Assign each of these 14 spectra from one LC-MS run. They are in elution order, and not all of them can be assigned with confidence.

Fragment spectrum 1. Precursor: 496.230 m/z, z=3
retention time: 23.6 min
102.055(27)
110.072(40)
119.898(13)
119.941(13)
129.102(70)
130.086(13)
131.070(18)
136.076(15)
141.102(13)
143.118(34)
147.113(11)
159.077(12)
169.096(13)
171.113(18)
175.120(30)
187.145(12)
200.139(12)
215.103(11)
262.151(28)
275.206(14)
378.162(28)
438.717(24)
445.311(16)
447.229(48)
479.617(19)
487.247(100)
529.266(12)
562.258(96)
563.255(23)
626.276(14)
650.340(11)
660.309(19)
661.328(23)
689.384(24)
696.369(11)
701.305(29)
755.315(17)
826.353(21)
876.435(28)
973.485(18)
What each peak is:
175.120: y1
262.151: y2
447.229: y4
826.353: y7
529.266: b5
660.309: b6
102.055: immonium E
136.076: immonium Y
Suggested sequence: KVEGDMYESANSR with an M+1 precursor
P(correct): 70%

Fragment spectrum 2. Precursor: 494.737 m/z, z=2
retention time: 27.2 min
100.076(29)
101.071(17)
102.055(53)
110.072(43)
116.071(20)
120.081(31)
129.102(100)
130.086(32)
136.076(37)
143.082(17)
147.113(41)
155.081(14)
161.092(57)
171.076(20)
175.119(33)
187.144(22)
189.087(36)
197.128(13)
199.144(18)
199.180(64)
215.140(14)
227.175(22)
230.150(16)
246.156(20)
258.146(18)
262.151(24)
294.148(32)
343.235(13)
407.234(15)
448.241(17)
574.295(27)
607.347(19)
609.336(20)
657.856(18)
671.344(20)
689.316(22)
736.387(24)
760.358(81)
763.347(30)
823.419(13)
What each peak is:
147.113: y1
294.148: y2
407.234: y3
671.344: y5
189.087: b2
129.102: y1-H2O
130.086: y1-NH3
230.150: y2-CH4SO
343.235: y3-CH4SO
607.347: y5-CH4SO
736.387: y6-CH4SO
823.419: y7-CH4SO
171.076: b2-H2O
161.092: a2
102.055: immonium E
136.076: immonium Y
Suggested sequence: TSETYLM[Oxidation]K
P(correct): 99%
Intensity explained: 45%
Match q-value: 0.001

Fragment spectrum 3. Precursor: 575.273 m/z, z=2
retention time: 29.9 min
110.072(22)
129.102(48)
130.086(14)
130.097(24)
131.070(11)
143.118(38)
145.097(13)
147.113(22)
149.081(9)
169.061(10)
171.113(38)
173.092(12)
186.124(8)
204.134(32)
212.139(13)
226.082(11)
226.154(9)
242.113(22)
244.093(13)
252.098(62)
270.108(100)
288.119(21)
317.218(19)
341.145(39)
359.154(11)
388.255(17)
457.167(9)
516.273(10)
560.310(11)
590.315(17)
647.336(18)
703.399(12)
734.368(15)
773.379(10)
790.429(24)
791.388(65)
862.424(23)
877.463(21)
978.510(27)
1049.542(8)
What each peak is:
147.113: y1
204.134: y2
317.218: y3
388.255: y4
560.310: y6
647.336: y7
734.368: y8
791.388: y9
862.424: y10
288.119: b3
359.154: b4
129.102: y1-H2O
130.086: y1-NH3
186.124: y2-H2O
773.379: y9-H2O
169.061: b2-H2O
270.108: b3-H2O
341.145: b4-H2O
143.118: int LG-CO
145.097: int TA-CO
171.113: int LG
173.092: int TA
244.093: int GDA
Suggested sequence: [Formyl]-GTTAGSSGDALGK
P(correct): 90%
Intensity explained: 66%
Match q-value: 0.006
Taxon: Homo sapiens

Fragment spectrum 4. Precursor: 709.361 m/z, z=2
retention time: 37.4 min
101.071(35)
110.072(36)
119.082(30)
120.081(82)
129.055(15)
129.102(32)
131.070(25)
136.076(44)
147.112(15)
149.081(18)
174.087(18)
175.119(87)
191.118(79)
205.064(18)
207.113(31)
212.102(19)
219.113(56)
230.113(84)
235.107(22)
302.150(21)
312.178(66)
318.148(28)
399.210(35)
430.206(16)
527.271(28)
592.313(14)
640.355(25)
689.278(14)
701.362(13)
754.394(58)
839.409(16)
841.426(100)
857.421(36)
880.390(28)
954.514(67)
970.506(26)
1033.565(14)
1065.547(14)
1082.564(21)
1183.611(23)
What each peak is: none
Suggested sequence: unidentified

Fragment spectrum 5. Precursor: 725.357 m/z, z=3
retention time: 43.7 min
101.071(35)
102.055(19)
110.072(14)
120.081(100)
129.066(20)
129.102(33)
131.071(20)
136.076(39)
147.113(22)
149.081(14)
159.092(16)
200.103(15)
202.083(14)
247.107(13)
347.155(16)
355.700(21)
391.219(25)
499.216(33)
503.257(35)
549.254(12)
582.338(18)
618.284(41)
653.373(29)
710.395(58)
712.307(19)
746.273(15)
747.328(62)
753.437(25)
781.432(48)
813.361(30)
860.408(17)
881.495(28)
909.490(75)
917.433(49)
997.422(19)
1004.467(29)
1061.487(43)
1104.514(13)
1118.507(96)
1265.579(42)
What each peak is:
347.155: y4
503.257: y5
618.284: y6
747.328: y7
860.408: y8
917.433: y9
1004.467: y10
1061.487: y11
1118.507: y12
1265.579: y13
582.338: b6
653.373: b7
710.395: b8
355.700: b8^2+
781.432: b9
391.219: b9^2+
909.490: b10
753.437: a9
881.495: a10
129.066: int AG
200.103: int AQ
202.083: int GGS
101.071: immonium Q
102.055: immonium E
120.081: immonium F
Suggested sequence: GRPASLAGAQFGGSGLEDRPSSG
P(correct): 99%
Intensity explained: 76%
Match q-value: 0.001
Taxon: Homo sapiens

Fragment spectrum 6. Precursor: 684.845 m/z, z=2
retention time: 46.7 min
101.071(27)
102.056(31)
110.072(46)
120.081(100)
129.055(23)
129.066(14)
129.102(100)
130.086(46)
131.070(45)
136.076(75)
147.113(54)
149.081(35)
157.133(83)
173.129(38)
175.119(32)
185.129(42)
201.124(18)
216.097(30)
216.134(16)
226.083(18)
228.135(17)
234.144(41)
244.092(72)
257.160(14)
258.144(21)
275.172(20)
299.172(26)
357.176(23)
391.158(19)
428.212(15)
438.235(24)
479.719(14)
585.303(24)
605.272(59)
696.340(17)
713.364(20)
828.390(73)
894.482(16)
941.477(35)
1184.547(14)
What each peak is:
147.113: y1
275.172: y2
438.235: y3
585.303: y4
713.364: y5
828.390: y6
941.477: y7
185.129: b2
299.172: b3
428.212: b4
129.102: y1-H2O
130.086: y1-NH3
257.160: y2-H2O
258.144: y2-NH3
696.340: y5-NH3
157.133: a2
216.097: int NE-CO
226.083: int NE-H2O
228.135: int LN
244.092: int NE
357.176: int LNE
101.071: immonium Q
102.056: immonium E
120.081: immonium F
136.076: immonium Y
Suggested sequence: ALNEIN[Deamidated]QFYQK
P(correct): 99%
Intensity explained: 70%
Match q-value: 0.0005
Taxon: Bos taurus

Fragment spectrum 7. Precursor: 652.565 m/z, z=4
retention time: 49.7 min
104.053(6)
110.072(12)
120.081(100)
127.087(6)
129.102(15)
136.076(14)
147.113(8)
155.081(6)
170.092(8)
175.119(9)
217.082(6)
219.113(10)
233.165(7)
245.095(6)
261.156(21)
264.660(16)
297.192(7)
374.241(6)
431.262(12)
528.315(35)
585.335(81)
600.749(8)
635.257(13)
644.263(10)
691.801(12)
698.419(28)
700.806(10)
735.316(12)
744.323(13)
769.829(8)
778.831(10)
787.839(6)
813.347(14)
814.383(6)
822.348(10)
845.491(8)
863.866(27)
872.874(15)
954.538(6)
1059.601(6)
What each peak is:
147.113: y1
261.156: y3
374.241: y4
431.262: y5
528.315: y6
264.660: y6^2+
585.335: y7
698.419: y8
845.491: y9
217.082: b2
600.749: b11^2+
644.263: b12^2+
700.806: b13^2+
744.323: b14^2+
787.839: b15^2+
129.102: y1-H2O
635.257: b12-H2O^2+
691.801: b13-H2O^2+
735.316: b14-H2O^2+
778.831: b15-H2O^2+
822.348: b16-H2O^2+
872.874: b17-H2O^2+
127.087: int GP-CO
155.081: int GP
110.072: immonium H
120.081: immonium F
Suggested sequence: SEGTHFTESHSSLSSSTFLGPGLGGK
P(correct): 99%
Intensity explained: 78%
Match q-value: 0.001
Taxon: Homo sapiens

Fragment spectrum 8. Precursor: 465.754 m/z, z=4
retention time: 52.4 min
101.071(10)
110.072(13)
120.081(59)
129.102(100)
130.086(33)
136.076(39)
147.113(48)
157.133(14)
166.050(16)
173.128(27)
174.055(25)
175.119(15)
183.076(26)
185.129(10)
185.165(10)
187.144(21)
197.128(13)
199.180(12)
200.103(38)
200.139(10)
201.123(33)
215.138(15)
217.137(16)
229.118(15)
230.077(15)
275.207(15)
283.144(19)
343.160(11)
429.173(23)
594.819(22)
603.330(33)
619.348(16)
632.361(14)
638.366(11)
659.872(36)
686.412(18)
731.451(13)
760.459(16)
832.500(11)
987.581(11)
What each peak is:
147.113: y1
275.207: y2
632.361: y5
760.459: y6
987.581: y8
603.330: y9^2+
659.872: y10^2+
200.103: b2
429.173: b4
129.102: y1-H2O
130.086: y1-NH3
594.819: y9-NH3^2+
183.076: b2-NH3
343.160: int NDL
101.071: immonium Q
Suggested sequence: AQNDLIW[Dioxidation]NIKDELKK
P(correct): 90%
Intensity explained: 48%
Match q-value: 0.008
Taxon: Homo sapiens

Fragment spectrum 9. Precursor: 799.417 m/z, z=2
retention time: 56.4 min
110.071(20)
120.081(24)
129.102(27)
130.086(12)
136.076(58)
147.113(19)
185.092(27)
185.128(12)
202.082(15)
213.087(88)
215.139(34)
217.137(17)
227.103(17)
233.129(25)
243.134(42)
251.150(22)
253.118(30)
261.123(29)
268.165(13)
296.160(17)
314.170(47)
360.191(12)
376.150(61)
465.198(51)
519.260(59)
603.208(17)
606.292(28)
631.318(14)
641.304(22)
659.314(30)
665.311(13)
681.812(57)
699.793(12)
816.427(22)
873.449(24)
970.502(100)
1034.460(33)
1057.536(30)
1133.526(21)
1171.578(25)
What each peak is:
147.113: y1
519.260: y5
606.292: y6
816.427: y8
873.449: y9
970.502: y10
1057.536: y11
1171.578: y12
243.134: b2
314.170: b3
129.102: y1-H2O
130.086: y1-NH3
261.123: y2-NH3
296.160: b3-H2O
215.139: a2
268.165: int GPL
Suggested sequence: ELALNSPGPLSPSGMK
P(correct): 99%
Intensity explained: 43%
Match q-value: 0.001
Taxon: Homo sapiens

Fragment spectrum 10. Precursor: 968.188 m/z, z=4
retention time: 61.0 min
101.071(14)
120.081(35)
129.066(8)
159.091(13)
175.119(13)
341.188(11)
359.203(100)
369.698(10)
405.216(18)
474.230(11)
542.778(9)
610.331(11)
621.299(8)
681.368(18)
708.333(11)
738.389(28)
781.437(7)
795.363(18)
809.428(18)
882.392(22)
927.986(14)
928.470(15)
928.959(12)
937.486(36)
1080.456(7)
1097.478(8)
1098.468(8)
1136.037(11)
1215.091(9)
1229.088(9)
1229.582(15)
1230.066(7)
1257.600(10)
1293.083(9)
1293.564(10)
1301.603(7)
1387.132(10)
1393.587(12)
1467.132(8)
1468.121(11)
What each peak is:
175.119: y1
359.203: y3
474.230: y4
621.299: y5
708.333: y6
795.363: y7
882.392: y8
1097.478: y10
1393.587: y28^2+
1467.132: y29^2+
610.331: b6
681.368: b7
341.188: b7^2+
738.389: b8
369.698: b8^2+
809.428: b9
405.216: b9^2+
937.486: b10
542.778: b11^2+
1136.037: b24^2+
1229.088: b25^2+
1257.600: b26^2+
1387.132: b29^2+
1080.456: y10-NH3
781.437: a9
129.066: int AG
101.071: immonium Q
120.081: immonium F
159.091: immonium W
1229.582: b25^2+ isotope
Suggested sequence: [Formyl]-GRPASLAGAQFGGSGLEDRPSSGSWGSGDQSSSSFDPSR
P(correct): 75%

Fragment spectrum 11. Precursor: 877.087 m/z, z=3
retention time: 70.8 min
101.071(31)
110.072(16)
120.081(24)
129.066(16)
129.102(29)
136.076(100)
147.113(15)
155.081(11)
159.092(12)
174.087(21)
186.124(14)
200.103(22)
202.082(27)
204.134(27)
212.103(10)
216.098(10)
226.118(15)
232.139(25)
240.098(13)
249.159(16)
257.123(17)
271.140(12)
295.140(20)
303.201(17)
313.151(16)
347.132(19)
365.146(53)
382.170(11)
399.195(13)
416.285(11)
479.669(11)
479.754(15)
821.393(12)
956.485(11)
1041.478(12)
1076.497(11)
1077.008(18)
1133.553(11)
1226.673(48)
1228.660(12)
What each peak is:
147.113: y1
204.134: y2
303.201: y3
416.285: y4
1076.497: y20^2+
202.082: b2
365.146: b3
129.102: y1-H2O
186.124: y2-H2O
347.132: b3-H2O
174.087: a2
216.098: int NT
110.072: immonium H
120.081: immonium F
136.076: immonium Y
1077.008: y20^2+ isotope
Suggested sequence: NSYIAYIEDHSGN[Deamidated]GTFVNTELVGK
P(correct): 65%
Could also be: NSYIAYIEDHSGNGTFVN[Deamidated]TELVGK, 10%

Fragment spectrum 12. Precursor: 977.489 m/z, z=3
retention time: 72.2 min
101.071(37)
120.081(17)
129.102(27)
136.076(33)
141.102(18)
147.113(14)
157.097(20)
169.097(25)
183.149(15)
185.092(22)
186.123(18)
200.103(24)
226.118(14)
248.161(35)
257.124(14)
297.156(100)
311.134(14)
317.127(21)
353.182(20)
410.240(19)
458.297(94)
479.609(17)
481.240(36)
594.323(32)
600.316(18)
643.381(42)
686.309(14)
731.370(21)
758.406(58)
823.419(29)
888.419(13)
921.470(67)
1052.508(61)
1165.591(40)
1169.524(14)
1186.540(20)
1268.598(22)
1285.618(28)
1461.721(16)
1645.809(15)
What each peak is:
147.113: y1
248.161: y2
458.297: y4
643.381: y6
758.406: y7
921.470: y8
1052.508: y9
1165.591: y10
1461.721: y13
731.370: y13^2+
1645.809: y15
823.419: y15^2+
317.127: b3
600.316: b6
1186.540: b12
1285.618: b13
129.102: y1-H2O
1169.524: b12-NH3
1268.598: b13-NH3
141.102: int PA-CO
157.097: int PS-CO
169.097: int PA
185.092: int PS
200.103: int AQ
226.118: int QP
297.156: int PAQ
353.182: int PSPA
410.240: int PAQI
481.240: int PSPAQ
594.323: int PSPAQI
101.071: immonium Q
136.076: immonium Y
Suggested sequence: MGQLGLGNQTDAVPSPAQIMYN[Deamidated]GQPITK
P(correct): 90%
Intensity explained: 90%
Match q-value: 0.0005
Taxon: Homo sapiens

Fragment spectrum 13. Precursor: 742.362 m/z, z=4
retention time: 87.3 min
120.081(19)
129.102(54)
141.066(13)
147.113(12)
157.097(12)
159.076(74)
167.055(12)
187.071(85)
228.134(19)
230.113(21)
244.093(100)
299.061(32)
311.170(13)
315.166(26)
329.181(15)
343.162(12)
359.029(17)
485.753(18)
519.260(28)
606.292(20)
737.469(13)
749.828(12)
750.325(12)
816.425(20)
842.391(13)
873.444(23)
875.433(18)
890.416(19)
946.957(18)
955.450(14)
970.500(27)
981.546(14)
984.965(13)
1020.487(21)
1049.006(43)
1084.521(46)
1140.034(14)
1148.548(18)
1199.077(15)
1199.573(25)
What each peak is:
147.113: y1
519.260: y5
606.292: y6
816.425: y8
873.444: y9
970.500: y10
485.753: y10^2+
890.416: y18^2+
946.957: y19^2+
1020.487: y20^2+
1049.006: y21^2+
1084.521: y22^2+
1148.548: y23^2+
1199.077: y24^2+
187.071: b2
244.093: b3
343.162: b4
129.102: y1-H2O
1140.034: y23-NH3^2+
159.076: a2
315.166: a4
157.097: int GV
228.134: int LN
230.113: int TQ
329.181: int GGLT
120.081: immonium F
1199.573: y24^2+ isotope
Suggested sequence: DAGVGGLTQAGFLSGELALNSPGPLSPSGMK, carrying a calcium ion in place of two protons (+37.947 Da) at an undetermined site
P(correct): 90%
Taxon: Homo sapiens

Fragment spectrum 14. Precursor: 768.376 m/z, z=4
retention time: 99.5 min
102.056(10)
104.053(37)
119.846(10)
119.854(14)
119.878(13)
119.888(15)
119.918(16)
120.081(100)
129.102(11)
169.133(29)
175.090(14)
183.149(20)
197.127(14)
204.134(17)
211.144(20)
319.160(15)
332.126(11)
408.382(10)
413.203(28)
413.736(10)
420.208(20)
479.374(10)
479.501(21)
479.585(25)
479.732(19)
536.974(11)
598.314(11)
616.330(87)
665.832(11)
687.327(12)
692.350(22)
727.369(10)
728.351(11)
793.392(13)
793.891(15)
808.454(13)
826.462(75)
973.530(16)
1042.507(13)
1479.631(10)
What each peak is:
204.134: y2
319.160: y3
420.208: y4
616.330: y6
826.462: y8
413.736: y8^2+
973.530: y9
793.392: b15^2+
129.102: y1-H2O
598.314: y6-H2O
808.454: y8-H2O
727.369: b14-NH3^2+
175.090: a2
169.133: int PV-CO
183.149: int PL-CO
197.127: int PV
211.144: int PL
413.203: int PVTN[Deamidated]
102.056: immonium E
104.053: immonium M
120.081: immonium F
793.891: b15^2+ isotope
Suggested sequence: MAPVGTDKELSDLLDFSM[Oxidation]MFPLPVTN[Deamidated]GK
P(correct): 45%
Could also be: MAPVGTDKELSDLLDFSMM[Oxidation]FPLPVTN[Deamidated]GK, 35%; M[Oxidation]APVGTDKELSDLLDFSMMFPLPVTN[Deamidated]GK, 5%
Taxon: Homo sapiens

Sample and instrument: Source species: Homo sapiens. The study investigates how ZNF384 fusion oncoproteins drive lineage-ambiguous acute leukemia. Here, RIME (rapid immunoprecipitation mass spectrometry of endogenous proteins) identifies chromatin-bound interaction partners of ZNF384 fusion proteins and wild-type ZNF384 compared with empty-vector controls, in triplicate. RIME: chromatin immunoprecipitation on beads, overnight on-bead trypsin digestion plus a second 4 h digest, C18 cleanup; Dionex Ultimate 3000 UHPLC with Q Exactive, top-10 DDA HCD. Proteins were proteolysed with trypsin. How were the spectra acquired? On Q Exactive, using HCD.